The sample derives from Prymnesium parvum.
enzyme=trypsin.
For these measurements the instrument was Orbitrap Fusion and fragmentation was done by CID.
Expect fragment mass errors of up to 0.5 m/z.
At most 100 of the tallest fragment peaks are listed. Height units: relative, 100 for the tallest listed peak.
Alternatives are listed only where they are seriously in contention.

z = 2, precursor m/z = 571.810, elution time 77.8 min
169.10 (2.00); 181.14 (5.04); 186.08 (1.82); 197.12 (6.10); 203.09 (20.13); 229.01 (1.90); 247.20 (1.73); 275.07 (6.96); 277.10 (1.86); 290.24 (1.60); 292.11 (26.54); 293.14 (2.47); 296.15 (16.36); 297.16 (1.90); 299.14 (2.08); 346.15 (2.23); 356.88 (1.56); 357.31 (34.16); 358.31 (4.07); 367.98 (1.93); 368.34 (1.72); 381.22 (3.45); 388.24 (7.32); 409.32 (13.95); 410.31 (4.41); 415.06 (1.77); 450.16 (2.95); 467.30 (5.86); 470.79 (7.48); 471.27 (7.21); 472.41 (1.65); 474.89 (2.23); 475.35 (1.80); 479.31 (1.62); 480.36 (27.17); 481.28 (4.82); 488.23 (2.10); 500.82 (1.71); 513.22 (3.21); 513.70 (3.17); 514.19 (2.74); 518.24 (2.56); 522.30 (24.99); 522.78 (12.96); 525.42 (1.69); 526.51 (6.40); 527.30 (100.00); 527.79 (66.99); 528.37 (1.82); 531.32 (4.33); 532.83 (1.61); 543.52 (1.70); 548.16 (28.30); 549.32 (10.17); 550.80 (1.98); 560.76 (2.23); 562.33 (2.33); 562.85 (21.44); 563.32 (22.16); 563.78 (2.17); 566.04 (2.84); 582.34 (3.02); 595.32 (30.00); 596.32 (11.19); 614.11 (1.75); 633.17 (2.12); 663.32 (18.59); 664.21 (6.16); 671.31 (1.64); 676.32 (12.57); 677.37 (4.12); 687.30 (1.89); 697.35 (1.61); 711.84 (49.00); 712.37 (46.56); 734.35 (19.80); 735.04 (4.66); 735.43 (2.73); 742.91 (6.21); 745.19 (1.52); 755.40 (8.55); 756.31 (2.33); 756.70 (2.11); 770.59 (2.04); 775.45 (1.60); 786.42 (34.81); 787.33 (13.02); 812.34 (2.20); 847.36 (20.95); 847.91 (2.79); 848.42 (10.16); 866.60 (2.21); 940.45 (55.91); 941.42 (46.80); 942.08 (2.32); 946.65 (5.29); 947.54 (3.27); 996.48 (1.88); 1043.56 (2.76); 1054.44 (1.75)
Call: VPGNVGFDPLK
Conf.: 90%
Runners-up: nothing close
Mods: none; Molecular formula: C53H83N13O15; Calculated monoisotopic mass: 1141.6132 Da; Intensity explained: 17%; Cleavages seen: 4 of 10; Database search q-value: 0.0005; Protein match: Light-harvesting complex protein (AB1Y20_000956, A0AB34K6U6); Residues: 153-163; Observed mass: 1141.605 Da
Ion assignments: {"357.31": "y3", "676.32": "y6", "946.65": "y9", "1043.56": "y10", "522.30": "y10++", "197.12": "b2", "467.30": "b5", "786.42": "b8", "562.85": "p-H2O++", "358.31": "y3 isotope", "677.37": "y6 isotope", "787.33": "b8 isotope", "947.54": "y9 isotope"}